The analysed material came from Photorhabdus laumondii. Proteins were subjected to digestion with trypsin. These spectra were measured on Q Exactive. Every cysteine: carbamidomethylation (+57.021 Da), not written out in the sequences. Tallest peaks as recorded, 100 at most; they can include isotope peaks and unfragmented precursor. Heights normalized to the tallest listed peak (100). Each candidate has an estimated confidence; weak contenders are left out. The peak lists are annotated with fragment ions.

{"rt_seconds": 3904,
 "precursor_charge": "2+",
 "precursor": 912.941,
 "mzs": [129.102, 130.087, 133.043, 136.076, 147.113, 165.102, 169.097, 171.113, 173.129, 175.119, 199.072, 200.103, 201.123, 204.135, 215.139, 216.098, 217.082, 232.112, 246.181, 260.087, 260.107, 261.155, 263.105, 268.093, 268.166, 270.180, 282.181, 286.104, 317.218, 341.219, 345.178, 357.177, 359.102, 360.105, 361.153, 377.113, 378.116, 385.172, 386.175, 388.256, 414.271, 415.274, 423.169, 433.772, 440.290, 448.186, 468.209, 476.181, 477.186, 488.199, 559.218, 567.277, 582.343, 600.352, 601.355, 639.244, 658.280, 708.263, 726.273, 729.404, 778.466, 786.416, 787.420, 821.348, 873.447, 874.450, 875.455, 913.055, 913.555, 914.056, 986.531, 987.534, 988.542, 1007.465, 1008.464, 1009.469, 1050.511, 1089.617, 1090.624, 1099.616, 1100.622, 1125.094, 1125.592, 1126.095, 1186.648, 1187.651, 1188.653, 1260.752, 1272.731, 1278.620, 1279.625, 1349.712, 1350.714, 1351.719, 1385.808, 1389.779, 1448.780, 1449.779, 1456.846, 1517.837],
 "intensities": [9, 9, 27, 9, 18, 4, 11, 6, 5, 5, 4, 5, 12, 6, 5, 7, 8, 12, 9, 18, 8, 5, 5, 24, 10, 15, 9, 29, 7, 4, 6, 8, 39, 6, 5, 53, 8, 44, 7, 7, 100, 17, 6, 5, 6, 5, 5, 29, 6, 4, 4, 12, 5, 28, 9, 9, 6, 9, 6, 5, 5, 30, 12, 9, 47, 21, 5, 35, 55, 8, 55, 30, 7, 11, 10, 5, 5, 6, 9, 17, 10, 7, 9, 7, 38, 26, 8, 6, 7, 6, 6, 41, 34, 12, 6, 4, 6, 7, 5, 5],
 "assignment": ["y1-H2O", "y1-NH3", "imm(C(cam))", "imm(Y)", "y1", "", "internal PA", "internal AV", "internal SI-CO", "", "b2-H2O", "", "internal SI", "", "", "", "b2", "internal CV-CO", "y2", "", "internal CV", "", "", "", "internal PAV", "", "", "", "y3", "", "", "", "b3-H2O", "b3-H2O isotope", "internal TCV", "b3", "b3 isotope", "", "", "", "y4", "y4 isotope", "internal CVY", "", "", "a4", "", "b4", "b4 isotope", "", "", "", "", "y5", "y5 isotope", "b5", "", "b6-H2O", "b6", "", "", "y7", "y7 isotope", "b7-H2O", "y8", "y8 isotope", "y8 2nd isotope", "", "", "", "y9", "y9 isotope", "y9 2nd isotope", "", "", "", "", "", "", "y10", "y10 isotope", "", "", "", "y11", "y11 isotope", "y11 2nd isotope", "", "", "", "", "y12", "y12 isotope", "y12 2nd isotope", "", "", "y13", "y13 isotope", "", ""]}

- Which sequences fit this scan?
  DTCVYSIISGEWPAVK
ID confidence: high, 90%
Could also be: n/a

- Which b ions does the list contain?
  b2, b3, b4, b5 and b6.

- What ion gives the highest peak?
  The annotation at m/z 414.271 is y4, which stands for the last 4 residues (PAVK), charge 1+.

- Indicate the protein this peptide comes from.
  GNAT family N-acetyltransferase (GPY51_09185, A0A6L9JIH2), residues 173 to 188.

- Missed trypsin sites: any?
  None.